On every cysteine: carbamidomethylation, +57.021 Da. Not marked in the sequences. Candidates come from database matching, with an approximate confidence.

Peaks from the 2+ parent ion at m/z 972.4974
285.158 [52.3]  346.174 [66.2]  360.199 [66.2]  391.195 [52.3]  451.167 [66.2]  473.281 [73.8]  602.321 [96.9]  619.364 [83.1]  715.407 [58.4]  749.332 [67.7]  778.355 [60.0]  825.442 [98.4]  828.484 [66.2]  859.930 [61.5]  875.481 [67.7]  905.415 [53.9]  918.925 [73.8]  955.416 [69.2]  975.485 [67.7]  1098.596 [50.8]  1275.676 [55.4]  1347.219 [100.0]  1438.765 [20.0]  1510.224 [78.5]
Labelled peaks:
360.199	y3 +NAR
473.281	y4 +L
602.321	y5 +E
715.407	y6 +L
828.484	y7 +L
1438.765	y12
391.195	b3 +LNY
Matches:
1. LNYDYNGIYLLELNAR, 0.90
Theoretical neutral mass: 1942.9789 Da | Error: +0.7 ppm | Share of listed intensity explained: 27% | Cleavages seen: 7 of 15

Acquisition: Species sampled: Flavobacterium johnsoniae. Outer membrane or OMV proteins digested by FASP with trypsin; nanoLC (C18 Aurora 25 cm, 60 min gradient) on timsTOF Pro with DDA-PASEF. Conditions of this sample: medium: CYE medium. The proteins were cleaved with trypsin. The instrument in this experiment was timsTOF Pro.